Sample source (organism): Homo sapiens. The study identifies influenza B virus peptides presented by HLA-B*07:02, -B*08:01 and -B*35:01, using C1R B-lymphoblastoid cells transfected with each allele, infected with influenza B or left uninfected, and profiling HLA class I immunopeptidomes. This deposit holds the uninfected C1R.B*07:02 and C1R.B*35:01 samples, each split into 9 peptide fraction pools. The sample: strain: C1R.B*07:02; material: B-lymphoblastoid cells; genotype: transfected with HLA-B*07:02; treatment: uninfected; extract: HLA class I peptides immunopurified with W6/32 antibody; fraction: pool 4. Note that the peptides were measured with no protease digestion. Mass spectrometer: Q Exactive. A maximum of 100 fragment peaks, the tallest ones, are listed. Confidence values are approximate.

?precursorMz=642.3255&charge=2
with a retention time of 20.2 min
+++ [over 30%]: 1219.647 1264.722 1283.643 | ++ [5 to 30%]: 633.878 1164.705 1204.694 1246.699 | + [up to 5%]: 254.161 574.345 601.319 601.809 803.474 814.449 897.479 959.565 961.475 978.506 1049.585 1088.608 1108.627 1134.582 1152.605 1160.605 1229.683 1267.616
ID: RPRHQGVM(+15.99)VGM, fairly high
PTMs: oxidation on M8; Precursor error: -1.7 ppm; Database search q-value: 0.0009
Explained peaks:
precursor: 1283.643
b8-NH3: 961.475
b10: 1134.582
b2: 254.161
b8: 978.506
b7-NH3: 814.449